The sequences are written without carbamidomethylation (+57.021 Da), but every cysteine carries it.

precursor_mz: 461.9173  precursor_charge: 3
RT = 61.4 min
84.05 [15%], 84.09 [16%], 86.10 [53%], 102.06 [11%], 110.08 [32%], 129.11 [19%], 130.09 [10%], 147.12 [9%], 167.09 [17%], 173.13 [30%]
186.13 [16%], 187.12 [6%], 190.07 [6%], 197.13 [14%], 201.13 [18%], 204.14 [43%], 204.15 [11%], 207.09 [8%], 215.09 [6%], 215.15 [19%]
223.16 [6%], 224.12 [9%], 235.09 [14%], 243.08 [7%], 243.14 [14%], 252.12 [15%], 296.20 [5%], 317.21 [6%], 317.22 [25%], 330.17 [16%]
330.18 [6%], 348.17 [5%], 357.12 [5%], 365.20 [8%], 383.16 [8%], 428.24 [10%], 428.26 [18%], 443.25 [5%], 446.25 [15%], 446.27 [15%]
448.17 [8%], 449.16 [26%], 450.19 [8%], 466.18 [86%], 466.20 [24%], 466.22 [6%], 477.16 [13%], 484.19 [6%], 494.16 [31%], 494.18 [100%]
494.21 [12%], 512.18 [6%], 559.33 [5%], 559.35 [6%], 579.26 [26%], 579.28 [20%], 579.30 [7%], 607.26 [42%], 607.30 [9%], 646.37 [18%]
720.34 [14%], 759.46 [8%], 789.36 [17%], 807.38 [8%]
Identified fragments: 147.12 [y1 +K]; 204.14 [y2 +G]; 317.22 [y3 +I]; 446.25 [y4 +E]; 559.35 [y5 +I]; 646.37 [y6 +S]; 759.46 [y7 +L]; 512.18 [b4]; 129.11 [y1-H2O]; 186.13 [y2-H2O]; 428.26 [y4-H2O]; 243.08 [b2-H2O]; 357.12 [b3-H2O]; 494.18 [b4-H2O]; 607.26 [b5-H2O]; 720.34 [b6-H2O]; 807.38 [b7-H2O]; 330.17 [int SIE]; 365.20 [int NHI]; 383.16 [int MNH]; 443.25 [int LSIE]
Hits:
1) EMNHILSIEIGK: firm, 99%
Modifications: none | Calculated mass: 1382.7228 Da | Precursor error: +5.3 ppm | Explained intensity: 37% | Bond coverage: 8 of 11 | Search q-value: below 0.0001 | Source protein: Acetyl-coenzyme A synthetase (acsA, O25686) | Location: 592-603

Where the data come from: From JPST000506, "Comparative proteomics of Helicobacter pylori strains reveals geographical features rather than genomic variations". Recorded for this sample: organism: Helicobacter pylori. Digestion protease: trypsin.